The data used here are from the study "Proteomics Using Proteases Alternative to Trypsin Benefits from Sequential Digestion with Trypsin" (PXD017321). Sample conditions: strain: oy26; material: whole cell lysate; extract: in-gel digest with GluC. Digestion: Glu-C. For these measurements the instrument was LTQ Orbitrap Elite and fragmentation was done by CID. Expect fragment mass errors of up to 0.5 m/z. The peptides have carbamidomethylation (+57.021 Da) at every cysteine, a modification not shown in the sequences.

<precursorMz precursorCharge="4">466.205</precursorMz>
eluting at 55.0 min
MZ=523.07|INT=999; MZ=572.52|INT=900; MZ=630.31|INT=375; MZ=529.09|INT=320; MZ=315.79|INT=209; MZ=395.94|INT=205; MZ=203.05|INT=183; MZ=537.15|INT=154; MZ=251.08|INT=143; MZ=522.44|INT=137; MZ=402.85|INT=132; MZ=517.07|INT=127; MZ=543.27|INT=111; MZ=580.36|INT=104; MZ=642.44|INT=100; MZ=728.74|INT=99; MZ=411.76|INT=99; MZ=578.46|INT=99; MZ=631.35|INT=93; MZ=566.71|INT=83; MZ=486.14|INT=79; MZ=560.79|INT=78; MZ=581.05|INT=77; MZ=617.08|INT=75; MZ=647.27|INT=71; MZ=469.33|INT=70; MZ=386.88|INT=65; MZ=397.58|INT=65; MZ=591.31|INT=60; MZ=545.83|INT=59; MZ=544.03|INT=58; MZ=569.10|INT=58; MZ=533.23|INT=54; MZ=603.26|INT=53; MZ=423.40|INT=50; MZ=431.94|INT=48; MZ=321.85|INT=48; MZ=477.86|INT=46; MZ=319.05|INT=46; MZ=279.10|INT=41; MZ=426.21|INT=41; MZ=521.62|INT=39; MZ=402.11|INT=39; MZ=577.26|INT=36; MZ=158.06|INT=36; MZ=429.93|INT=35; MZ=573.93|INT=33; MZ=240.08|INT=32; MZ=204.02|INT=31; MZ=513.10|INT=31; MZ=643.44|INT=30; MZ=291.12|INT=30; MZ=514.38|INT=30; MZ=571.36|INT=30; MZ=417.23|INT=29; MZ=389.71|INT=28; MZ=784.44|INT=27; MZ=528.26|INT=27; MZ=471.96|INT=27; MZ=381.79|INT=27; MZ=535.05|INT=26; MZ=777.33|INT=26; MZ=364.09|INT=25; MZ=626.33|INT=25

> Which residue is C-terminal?
E, that is, glutamate.

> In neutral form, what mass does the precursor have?
1860.791 Da, i.e. (m/z − 1.00728) × 4.

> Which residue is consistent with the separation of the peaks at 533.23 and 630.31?
A residue mass of 97.05, that of proline (P), matches the observed gap of 97.08.

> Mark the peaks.
533.23 [y5], 630.31 [y6], 315.79 [y6^2+], 395.94 [y7^2+], 578.46 [y10^2+], 728.74 [y12^2+], 279.10 [b2], 537.15 [b8^2+], 411.76 [b9^3+], 251.08 [a2], 572.52 [y14^3+ or b14^3+], 631.35 [y6 isotope]

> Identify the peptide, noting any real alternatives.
{"FMQYHIDHCPAEKGE": "99%"}

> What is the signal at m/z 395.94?
m/z 395.94 represents y7^2+, namely the last 7 residues (CPAEKGE), charge 2+.

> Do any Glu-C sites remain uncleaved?
1, on the C-terminal side of E12.